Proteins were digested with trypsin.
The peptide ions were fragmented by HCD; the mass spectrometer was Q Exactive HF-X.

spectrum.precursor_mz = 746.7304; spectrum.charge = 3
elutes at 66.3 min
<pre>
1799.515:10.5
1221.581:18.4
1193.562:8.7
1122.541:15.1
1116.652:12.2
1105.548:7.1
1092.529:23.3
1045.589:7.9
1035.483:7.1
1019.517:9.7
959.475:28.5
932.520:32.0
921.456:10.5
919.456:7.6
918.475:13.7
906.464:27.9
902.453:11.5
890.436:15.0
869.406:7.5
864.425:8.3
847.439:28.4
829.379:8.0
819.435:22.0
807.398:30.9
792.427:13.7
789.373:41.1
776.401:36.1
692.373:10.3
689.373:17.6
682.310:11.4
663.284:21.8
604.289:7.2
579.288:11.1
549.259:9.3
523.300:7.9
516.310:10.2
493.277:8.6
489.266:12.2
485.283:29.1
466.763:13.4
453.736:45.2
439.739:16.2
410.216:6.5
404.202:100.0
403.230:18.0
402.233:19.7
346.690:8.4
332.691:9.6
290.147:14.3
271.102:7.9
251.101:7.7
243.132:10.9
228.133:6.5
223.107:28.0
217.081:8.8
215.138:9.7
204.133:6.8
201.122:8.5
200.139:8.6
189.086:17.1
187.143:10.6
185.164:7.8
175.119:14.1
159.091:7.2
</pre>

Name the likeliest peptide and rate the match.
LIHEPSAALLAYGIGQDSPTGK - 99%

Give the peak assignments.
204.133 -> y2 | 228.133 -> GIG internal | 402.233 -> y4 | 410.216 -> b8^2+ | 466.763 -> b9^2+ | 489.266 -> y5 | 493.277 -> b4 | 523.300 -> b10^2+ | 604.289 -> y6 | 789.373 -> y8 | 819.435 -> b8 | 902.453 -> y9 | 932.520 -> b9 | 959.475 -> y10 | 1045.589 -> b10 | 1116.652 -> b11 | 1122.541 -> y11 | 1193.562 -> y12

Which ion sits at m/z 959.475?
What appears at m/z 959.475 is y10, namely the last 10 residues (GIGQDSPTGK), charge 1+.